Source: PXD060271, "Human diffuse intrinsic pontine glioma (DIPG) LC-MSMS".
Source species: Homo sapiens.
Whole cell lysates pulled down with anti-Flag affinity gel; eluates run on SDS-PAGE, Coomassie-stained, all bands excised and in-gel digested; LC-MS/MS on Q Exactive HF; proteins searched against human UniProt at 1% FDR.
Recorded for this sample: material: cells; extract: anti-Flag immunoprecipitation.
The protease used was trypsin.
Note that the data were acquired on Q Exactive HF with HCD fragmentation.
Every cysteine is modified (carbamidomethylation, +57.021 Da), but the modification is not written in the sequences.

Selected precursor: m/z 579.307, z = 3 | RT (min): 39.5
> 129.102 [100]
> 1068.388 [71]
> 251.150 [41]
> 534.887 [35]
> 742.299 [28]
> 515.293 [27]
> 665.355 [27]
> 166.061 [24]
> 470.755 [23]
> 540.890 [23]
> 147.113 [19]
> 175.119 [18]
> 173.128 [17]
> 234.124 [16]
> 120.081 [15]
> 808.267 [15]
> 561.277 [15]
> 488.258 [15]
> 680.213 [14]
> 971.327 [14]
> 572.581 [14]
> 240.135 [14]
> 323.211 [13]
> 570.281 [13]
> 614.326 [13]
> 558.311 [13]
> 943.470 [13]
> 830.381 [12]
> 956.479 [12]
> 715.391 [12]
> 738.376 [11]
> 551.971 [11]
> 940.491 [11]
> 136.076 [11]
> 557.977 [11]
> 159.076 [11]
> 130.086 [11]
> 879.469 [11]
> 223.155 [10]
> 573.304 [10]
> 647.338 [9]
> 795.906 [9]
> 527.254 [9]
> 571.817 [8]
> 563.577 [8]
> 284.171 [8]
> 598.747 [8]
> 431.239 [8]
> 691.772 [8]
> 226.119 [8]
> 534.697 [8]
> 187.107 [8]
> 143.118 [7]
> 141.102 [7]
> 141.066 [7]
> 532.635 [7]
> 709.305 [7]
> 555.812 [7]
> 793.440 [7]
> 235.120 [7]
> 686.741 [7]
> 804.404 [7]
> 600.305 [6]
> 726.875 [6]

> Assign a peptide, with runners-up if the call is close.
APSRN(deam)GM(ox)VLKPHFHK
Chance of being right: 95%

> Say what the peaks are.
120.081,imm. F
129.102,y1-H2O
130.086,y1-NH3
141.102,a2
147.113,y1
284.171,y2
431.239,y3
527.254,b5
557.977,parent-CH4SO+++
558.311,parent-CH4SO+++ 13C
573.304,parent-H2O+++
665.355,y5
726.875,b13++
793.440,y6
830.381,b8
879.469,b9-CH4SO
943.470,b9

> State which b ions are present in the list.
b5, b8, b9 and b13.

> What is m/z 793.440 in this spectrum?
m/z 793.440 is identified as y6, representing the last 6 residues (KPHFHK), charge 1+.